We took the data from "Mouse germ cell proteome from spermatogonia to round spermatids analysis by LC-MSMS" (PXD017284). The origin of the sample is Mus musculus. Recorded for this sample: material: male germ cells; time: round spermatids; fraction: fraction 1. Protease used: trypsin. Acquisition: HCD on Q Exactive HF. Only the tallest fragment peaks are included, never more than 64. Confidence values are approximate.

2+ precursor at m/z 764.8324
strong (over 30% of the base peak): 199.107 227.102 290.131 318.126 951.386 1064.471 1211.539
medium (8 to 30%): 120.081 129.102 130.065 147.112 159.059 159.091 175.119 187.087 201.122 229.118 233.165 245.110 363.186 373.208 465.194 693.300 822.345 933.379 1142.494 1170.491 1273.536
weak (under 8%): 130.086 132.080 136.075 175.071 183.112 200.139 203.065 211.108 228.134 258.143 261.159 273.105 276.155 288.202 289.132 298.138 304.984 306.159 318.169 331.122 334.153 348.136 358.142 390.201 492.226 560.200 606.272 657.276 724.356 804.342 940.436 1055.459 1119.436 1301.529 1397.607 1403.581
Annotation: y1 +K 147.112 | y2 +E 276.155 | y3 +S 363.186 | y4 +E 492.226 | y5 +N 606.272 | y6 +S 693.300 | y7 +E 822.345 | y8 +E 951.386 | y9 +L 1064.471 | y10 +F 1211.539 | y11 +W 1397.607 | b2 +MW 318.126 | b3 +F 465.194 | y1-H2O 129.102 | y1-NH3 130.086 | y2-H2O 258.143 | y7-H2O 804.342 | y8-H2O 933.379 | a2 290.131 | int. FL-CO 233.165 | int. FL 261.159 | int. WF-CO 306.159 | int. ESN 331.122 | int. WF 334.153 | int. FLE 390.201 | imm F 120.081 | imm W 159.091
Proposed sequence: MWFLEESNESEK, probability 0.99
PTMs: none
Calculated monoisotopic mass: 1527.6552 Da
Backbone bonds with an ion: 11 of 11
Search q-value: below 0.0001
From protein: Intermembrane lipid transfer protein VPS13A (Vps13a, Q5H8C4)
Species: Mus musculus
Residues the ladder does not order: none